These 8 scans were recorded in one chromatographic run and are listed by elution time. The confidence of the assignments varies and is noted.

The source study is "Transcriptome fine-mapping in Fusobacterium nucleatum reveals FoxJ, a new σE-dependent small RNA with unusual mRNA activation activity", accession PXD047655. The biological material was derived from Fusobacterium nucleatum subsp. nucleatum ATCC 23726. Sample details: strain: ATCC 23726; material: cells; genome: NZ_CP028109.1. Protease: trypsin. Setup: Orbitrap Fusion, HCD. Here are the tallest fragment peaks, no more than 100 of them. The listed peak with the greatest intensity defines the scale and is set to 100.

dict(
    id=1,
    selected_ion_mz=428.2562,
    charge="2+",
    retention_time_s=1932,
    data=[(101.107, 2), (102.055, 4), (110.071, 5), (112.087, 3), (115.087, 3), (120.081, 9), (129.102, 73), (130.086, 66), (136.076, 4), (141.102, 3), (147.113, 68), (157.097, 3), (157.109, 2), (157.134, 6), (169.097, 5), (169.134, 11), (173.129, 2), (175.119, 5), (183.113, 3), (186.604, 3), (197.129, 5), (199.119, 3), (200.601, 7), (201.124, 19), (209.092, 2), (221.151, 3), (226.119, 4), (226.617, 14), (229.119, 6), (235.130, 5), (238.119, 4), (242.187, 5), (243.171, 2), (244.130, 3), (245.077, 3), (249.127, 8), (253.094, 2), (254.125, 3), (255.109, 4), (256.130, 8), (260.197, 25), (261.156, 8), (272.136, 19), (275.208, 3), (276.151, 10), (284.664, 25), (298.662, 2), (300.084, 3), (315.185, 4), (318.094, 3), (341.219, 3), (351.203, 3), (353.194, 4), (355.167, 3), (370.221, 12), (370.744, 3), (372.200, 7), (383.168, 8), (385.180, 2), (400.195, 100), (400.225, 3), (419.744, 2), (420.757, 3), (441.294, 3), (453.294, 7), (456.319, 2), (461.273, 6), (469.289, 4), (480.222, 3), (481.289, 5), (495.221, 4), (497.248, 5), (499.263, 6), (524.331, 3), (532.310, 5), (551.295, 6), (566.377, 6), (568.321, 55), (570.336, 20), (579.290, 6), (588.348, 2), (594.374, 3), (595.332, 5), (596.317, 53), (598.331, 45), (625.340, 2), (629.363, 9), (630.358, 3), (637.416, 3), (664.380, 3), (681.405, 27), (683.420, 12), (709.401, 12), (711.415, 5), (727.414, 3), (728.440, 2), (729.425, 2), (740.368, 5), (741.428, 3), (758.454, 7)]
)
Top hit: N(+0.98)RQPVLK 0.99
Explained peaks: b3 at 400.195; y1-H2O at 129.102; y1 at 147.113; y1-NH3 at 130.086; a5 at 568.321; b5 at 596.317; a6 at 681.405; y2 at 260.197; b2 at 272.136; b6 at 709.401; internal-PV-CO at 169.134; b3-NH3 at 383.168; b4^2 at 249.127; a3 at 372.200; b5-NH3 at 579.290; y2-H2O at 242.187; b4 at 497.248; internal-RQPV at 481.289; internal-PV at 197.129; b2-NH3 at 255.109; internal-QP at 226.119; imm R-NH3 at 112.087; b2-H2O at 254.125; y6^2 at 370.744; b4-NH3 at 480.222; p-NH3^2 at 419.744; y4 at 456.319; imm K at 101.107; y2-NH3 at 243.171; b5^2 at 298.662

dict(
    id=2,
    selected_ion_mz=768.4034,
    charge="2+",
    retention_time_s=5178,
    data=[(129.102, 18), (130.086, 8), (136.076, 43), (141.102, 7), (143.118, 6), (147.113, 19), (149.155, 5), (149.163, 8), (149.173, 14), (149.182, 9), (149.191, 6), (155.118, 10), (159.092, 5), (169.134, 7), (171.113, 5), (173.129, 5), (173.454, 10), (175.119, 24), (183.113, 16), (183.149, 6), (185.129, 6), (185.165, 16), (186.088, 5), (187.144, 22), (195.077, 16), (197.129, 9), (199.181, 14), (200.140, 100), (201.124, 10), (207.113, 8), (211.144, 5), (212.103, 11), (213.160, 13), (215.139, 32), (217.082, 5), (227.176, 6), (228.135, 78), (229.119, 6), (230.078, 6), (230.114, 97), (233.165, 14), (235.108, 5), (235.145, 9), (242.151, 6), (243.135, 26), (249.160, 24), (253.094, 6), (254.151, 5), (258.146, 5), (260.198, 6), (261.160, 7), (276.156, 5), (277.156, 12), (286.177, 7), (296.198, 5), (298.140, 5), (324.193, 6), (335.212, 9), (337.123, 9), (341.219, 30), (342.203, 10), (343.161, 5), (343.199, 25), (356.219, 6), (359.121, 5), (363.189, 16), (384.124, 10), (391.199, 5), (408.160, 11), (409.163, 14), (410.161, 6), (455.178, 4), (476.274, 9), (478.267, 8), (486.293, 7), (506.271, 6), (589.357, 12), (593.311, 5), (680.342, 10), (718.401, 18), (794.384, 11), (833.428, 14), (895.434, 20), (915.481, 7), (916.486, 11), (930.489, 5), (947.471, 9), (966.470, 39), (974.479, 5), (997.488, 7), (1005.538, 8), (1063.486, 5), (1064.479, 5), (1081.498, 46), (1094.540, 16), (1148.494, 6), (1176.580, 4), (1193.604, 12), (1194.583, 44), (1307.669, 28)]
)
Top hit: TQIVFNN(+0.98)ELLSEK 0.98
Explained peaks: b2 at 230.114; internal-QIV at 341.219; b3 at 343.199; y1 at 147.113; y1-H2O at 129.102; y6 at 718.401; y3 at 363.189; y9 at 1094.540; y7 at 833.428; y5 at 589.357; y10 at 1193.604; b2-H2O at 212.103; y8 at 947.471; y4 at 476.274; y1-NH3 at 130.086; internal-ELL at 356.219; y2 at 276.156; internal-NN(+0.98)E at 359.121; y2-H2O at 258.146; y10-NH3 at 1176.580

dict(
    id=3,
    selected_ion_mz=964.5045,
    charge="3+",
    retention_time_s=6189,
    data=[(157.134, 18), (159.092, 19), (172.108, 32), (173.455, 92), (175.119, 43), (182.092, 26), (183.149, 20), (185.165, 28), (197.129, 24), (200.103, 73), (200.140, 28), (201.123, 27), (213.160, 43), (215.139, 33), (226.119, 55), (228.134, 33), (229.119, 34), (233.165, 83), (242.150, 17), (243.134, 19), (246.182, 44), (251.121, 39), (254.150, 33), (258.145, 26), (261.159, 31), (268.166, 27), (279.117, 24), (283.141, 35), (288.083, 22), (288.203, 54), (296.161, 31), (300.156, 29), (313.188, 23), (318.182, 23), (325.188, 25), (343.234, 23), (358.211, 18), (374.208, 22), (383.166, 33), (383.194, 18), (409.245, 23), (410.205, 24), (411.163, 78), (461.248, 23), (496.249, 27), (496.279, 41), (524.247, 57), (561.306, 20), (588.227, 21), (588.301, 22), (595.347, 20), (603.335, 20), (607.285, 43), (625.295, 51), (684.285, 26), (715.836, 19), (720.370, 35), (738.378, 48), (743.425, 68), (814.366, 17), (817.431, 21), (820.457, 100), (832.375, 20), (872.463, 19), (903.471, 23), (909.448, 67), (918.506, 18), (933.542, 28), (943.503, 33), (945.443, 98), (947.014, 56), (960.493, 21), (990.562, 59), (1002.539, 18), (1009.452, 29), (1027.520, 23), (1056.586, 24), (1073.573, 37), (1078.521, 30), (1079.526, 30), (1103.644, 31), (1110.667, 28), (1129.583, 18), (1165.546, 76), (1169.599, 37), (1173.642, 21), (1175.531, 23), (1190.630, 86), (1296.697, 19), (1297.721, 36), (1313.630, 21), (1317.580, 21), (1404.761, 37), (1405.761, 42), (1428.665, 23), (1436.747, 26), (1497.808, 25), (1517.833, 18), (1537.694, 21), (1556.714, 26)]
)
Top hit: QAIDGDTAQVGPQIAEH(+57.02)LGLPQVSYVK 0.90
Explained peaks: y7 at 820.457; b2 at 200.103; y9 at 990.562; y17^2 at 947.014; y2 at 246.182; y4 at 496.279; y11 at 1297.721; internal-GPQ at 283.141; internal-VGP at 254.150; a2 at 172.108; b3-NH3 at 296.161; y10 at 1103.644; internal-AID at 300.156; y8 at 933.542; internal-GLP at 268.166; b7-NH3 at 684.285; b2-H2O at 182.092; y13 at 1497.808; internal-PQV at 325.188; b4-H2O at 410.205; b3 at 313.188; b20-H2O^2 at 1027.520; y3 at 409.245; internal-DGD at 288.083; y5 at 595.347; y16^2 at 918.506

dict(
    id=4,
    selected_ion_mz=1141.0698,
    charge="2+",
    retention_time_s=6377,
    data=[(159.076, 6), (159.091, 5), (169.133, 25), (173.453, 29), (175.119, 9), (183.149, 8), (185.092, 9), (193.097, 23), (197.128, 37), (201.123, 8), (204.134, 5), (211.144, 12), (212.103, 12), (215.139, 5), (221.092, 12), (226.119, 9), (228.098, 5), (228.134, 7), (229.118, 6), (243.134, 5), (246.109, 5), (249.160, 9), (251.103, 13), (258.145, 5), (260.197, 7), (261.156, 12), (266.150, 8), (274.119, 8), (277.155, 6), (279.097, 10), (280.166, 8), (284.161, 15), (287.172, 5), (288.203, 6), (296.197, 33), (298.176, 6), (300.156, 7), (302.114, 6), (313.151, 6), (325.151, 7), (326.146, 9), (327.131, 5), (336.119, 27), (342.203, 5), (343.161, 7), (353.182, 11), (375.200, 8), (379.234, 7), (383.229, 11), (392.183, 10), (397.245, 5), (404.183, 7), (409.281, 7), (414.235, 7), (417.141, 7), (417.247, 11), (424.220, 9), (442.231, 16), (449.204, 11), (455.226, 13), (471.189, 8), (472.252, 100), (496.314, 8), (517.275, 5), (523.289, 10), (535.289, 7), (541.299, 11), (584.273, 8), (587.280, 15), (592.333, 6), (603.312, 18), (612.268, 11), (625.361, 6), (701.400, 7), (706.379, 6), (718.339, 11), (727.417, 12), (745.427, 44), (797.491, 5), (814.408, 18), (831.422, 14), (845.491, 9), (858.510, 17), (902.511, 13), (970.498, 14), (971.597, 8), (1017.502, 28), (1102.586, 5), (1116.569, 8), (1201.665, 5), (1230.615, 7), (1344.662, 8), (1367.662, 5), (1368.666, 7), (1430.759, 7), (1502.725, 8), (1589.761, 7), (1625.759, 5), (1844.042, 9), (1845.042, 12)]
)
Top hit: SASPVVIEESYFGVNIDPNNK isolated at M+2 0.99
Explained peaks: y4 at 472.252; internal-PVV at 296.197; y7 at 814.408; b5 at 442.231; y5 at 587.280; internal-SPV at 284.161; y9 at 970.498; y4-NH3 at 455.226; y2 at 261.156; internal-SPVV at 383.229; b6 at 541.299; b6-H2O at 523.289; b5-H2O at 424.220; internal-PNN at 326.146; y3 at 375.200; internal-SPV-H2O at 266.150; b4 at 343.161; y12+i at 1368.666; internal-PVVI at 409.281; b4-H2O at 325.151; a5 at 414.235; b2 at 159.076; internal-VIE at 342.203; y12 at 1367.662; y14 at 1625.759; internal-DPN at 327.131; b3-H2O at 228.098; b3 at 246.109

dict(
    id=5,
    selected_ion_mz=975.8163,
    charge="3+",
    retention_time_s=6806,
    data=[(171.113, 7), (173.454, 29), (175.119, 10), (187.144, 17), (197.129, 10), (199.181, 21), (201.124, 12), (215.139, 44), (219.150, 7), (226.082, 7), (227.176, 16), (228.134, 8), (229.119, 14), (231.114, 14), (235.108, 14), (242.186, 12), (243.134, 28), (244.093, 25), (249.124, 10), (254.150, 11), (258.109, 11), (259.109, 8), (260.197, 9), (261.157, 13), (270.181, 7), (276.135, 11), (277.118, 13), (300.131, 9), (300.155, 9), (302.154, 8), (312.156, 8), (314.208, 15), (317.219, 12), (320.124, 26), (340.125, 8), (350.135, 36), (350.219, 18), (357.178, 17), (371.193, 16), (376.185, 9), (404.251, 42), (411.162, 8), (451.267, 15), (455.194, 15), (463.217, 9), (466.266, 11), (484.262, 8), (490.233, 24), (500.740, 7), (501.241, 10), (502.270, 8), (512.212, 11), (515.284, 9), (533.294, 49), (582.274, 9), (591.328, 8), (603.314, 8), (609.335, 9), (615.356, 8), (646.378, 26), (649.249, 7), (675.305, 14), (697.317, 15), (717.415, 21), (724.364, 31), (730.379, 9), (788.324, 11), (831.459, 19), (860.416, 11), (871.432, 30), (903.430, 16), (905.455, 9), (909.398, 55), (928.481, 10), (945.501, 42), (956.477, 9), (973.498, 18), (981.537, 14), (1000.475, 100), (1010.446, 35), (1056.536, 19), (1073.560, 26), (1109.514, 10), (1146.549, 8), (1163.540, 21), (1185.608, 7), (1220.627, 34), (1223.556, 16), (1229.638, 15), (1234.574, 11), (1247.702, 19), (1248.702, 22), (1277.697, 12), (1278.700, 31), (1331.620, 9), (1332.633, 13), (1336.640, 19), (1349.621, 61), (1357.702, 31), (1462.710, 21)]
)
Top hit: IVHTSADFEYADLIEFQNNAIESGLK isolated at M+1 0.99
Explained peaks: b9 at 1000.475; y5 at 533.294; y9 at 945.501; y4 at 404.251; internal-YAD at 350.135; y11 at 1220.627; b7 at 724.364; b8 at 871.432; y6 at 646.378; y10 at 1073.560; b10 at 1163.540; y7 at 717.415; y8 at 831.459; y10-NH3 at 1056.536; b3 at 350.219; b4 at 451.267; b12^2 at 675.305; y3 at 317.219; y2-H2O at 242.186; b11 at 1234.574; b9^2+i at 501.241; y9-NH3 at 928.481; y5-H2O at 515.284; internal-YADL at 463.217; internal-NNA at 300.131; y2 at 260.197; internal-ADL at 300.155; b6 at 609.335; b10^2 at 582.274; b6-H2O at 591.328; b9^2 at 500.740

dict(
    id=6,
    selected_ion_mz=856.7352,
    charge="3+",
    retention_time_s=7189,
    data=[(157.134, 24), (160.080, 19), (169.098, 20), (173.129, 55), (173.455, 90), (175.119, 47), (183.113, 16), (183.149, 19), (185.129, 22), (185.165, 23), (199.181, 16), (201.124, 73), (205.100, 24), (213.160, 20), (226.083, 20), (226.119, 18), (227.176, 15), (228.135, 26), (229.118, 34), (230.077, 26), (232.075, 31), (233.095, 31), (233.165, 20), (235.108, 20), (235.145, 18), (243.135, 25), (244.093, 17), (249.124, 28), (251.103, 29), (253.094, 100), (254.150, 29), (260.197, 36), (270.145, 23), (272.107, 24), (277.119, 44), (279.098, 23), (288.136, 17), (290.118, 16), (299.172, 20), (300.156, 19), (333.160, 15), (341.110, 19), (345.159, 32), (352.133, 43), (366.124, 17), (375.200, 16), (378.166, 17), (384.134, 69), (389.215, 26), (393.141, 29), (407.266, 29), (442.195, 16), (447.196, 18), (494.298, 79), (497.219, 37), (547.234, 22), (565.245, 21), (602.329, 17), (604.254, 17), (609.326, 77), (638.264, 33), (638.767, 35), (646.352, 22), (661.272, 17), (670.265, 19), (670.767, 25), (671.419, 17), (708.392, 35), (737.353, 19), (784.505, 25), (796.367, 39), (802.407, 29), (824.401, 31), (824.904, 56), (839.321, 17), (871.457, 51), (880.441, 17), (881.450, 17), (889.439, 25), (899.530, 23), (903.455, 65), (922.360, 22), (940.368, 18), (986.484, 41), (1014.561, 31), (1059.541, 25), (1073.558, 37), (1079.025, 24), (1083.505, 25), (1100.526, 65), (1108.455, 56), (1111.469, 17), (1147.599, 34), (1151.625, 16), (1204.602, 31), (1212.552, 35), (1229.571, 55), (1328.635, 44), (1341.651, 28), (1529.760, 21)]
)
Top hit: MTGAGFGGC(+57.02)TVSIVENDYVDSFIK isolated at M+1 0.99
Explained peaks: y4 at 494.298; y5 at 609.326; y9 at 1100.526; b12-H2O at 1108.455; y10 at 1229.571; y7 at 871.457; y11 at 1328.635; y8 at 986.484; y2 at 260.197; y10-NH3 at 1212.552; y6 at 708.392; b2 at 233.095; internal-NDY at 393.141; y3 at 407.266; y9-NH3 at 1083.505; a2 at 205.100; b3-H2O at 272.107; b10-H2O at 922.360; b6-H2O at 547.234; b6 at 565.245; b10 at 940.368; b9 at 839.321; b8-H2O at 661.272; internal-DYV at 378.166; b7-H2O at 604.254; b3 at 290.118

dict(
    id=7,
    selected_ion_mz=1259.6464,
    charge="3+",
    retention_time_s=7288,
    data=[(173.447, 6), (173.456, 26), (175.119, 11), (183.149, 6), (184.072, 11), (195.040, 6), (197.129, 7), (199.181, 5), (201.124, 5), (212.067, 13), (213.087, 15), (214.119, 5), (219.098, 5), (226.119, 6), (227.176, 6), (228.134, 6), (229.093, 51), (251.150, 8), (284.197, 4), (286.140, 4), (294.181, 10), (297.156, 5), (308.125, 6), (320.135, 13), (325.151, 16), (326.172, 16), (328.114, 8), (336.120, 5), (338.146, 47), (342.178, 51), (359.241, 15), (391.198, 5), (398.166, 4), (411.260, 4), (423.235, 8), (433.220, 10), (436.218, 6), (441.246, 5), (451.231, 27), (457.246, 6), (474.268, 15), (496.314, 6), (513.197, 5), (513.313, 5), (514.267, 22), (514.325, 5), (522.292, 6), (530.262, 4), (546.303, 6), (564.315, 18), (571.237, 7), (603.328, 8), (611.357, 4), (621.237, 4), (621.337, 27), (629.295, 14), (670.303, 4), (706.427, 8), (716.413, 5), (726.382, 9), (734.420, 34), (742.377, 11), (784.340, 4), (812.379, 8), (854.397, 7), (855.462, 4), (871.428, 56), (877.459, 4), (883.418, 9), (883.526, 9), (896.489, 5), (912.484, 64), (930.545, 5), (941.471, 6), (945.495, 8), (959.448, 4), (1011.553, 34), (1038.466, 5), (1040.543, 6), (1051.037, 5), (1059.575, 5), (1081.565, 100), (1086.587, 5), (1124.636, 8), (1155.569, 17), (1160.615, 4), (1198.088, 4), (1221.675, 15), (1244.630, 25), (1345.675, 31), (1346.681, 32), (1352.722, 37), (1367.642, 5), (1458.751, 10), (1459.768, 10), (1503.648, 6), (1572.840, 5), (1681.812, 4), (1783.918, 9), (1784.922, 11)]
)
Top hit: unassigned

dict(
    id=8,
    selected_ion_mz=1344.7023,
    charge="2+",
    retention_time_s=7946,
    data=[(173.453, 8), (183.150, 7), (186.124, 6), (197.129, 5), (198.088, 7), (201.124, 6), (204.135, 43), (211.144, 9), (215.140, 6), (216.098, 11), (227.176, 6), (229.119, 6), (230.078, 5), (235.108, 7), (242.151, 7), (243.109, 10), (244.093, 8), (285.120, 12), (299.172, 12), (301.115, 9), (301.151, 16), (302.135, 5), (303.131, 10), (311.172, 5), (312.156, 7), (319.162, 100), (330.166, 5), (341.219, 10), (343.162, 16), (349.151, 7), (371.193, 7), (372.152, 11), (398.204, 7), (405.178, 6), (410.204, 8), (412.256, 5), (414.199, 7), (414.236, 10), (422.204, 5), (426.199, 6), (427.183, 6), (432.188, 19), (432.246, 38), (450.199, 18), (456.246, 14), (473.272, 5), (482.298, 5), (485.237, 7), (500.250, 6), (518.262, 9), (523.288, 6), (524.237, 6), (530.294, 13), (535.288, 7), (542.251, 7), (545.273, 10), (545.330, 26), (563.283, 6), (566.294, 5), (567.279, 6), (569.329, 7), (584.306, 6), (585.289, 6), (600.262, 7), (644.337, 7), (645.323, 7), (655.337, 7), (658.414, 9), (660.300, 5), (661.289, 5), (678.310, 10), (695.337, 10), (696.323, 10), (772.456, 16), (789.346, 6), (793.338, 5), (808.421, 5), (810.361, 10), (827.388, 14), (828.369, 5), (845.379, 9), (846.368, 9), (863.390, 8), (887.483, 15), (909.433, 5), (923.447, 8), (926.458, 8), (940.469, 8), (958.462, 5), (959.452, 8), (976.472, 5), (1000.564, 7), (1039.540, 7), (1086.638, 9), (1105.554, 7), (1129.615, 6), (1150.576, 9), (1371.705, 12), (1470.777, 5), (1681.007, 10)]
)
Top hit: FSNTLDQGIQLVNQEIDNLLIN(+0.98)GK isolated at M+1 0.90
Explained peaks: y3 at 319.162; y2 at 204.135; y4 at 432.246; y5 at 545.330; b4-H2O at 432.188; b4 at 450.199; y3-H2O at 301.151; y7 at 772.456; internal-IDN at 343.162; y8 at 887.483; internal-IDNL at 456.246; internal-QGI at 299.172; y12 at 1371.705; internal-SNT-H2O at 285.120; internal-NQE at 372.152; internal-NT at 216.098; internal-QLV at 341.219; b5-H2O at 545.273; internal-SNT at 303.131; b6 at 678.310; internal-NQ at 243.109; y4-H2O at 414.236; b8-H2O at 845.379; internal-DQG at 301.115; b8-NH3 at 846.368; y6 at 658.414; b8 at 863.390; internal-DQ at 244.093; b9-NH3 at 959.452; y9 at 1000.564; internal-NT-H2O at 198.088; internal-QEI at 371.193; b3 at 349.151; a5 at 535.288; b2 at 235.108; internal-TLD-H2O at 312.156; internal-NQEI at 485.237; internal-IQ at 242.151; internal-LDQG at 414.199; b7-NH3 at 789.346; internal-TL at 215.140; internal-LD-CO at 201.124; internal-LD at 229.119; b5 at 563.283; y10 at 1129.615; y2-H2O at 186.124; internal-LL at 227.176; b9 at 976.472; b6-NH3 at 661.289; y3-NH3 at 302.135; b9-H2O at 958.462; internal-TLD at 330.166; b6-H2O at 660.300; internal-DN at 230.078; y13 at 1470.777; internal-TL-H2O at 197.129; internal-GIQL at 412.256; a4 at 422.204